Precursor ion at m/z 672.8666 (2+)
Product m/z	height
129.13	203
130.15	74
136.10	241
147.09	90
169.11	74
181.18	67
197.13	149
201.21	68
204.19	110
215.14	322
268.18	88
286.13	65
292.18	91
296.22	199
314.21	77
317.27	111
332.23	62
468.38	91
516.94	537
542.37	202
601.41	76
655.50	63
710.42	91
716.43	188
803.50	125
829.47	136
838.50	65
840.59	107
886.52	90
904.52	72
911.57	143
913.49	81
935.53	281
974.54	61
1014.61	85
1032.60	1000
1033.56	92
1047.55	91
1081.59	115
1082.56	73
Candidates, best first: {"AAYQAANLPIAGGK": "almost certain"}
Chemical formula: C60H97N17O18; Error: -0.8 ppm; Matched intensity: 24%; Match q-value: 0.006; From protein: Uncharacterized protein (A0A913WT70); Organism: Exaiptasia diaphana; Residues the ladder does not order: A1-Q4, A6-N7, P9-I10, A11-G12
Ion assignments: y1-H2O 129.13, Y immonium 136.10, y1 147.09, y2 204.19, y4-H2O 314.21, y4 332.23, y6 542.37, y7 655.50, b8 803.50, y9 840.59, y10 911.57

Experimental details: Sample organism: Exaiptasia diaphana. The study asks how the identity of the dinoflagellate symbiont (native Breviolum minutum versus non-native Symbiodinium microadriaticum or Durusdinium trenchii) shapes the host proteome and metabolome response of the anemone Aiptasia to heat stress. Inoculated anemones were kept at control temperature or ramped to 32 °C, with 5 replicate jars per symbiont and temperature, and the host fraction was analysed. The sample: material: host tissue fraction (symbionts removed). Digested with trypsin. Fragmentation was carried out by HCD, with Orbitrap Fusion Lumos as the instrument. Expect fragment mass errors of up to 0.5 m/z.